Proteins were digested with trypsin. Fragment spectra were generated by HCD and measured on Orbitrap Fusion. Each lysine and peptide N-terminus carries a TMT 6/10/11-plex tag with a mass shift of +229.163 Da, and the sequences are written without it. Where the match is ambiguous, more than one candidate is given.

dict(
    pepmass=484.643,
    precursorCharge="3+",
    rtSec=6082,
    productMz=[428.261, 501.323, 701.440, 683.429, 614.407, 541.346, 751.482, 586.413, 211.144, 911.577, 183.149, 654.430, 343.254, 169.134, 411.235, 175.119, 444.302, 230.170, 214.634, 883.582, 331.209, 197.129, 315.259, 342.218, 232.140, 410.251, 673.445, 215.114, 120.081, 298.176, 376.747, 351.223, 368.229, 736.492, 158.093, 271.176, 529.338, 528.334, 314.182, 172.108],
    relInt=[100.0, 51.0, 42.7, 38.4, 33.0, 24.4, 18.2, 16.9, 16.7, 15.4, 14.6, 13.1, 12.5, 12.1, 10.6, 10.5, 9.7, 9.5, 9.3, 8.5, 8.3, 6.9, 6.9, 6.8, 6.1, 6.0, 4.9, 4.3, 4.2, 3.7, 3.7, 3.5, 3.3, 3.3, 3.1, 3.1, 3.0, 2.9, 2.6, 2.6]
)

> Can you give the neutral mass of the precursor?
From (m/z − 1.00728) × 3 we get 1450.907 Da.

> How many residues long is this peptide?
Residues: 12.

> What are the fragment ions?
175.119: y1 | 232.140: y2 | 331.209: y3 | 428.261: y4 | 214.634: y4++ | 541.346: y5 | 271.176: y5++ | 654.430: y6 | 751.482: y7 | 343.254: b1 | 444.302: b2 | 501.323: b3 | 614.407: b4 | 701.440: b5 | 911.577: b7 | 158.093: y1-NH3 | 215.114: y2-NH3 | 314.182: y3-NH3 | 410.251: y4-H2O | 411.235: y4-NH3 | 683.429: b5-H2O | 315.259: a1 | 586.413: a4 | 673.445: a5 | 883.582: a7 | 169.134: internal PV-CO | 183.149: internal PL-CO | 197.129: internal PV | 211.144: internal PL | 298.176: internal ISP | 230.170: cleaved tag

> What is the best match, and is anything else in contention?
ITGISPLIPVGR 99%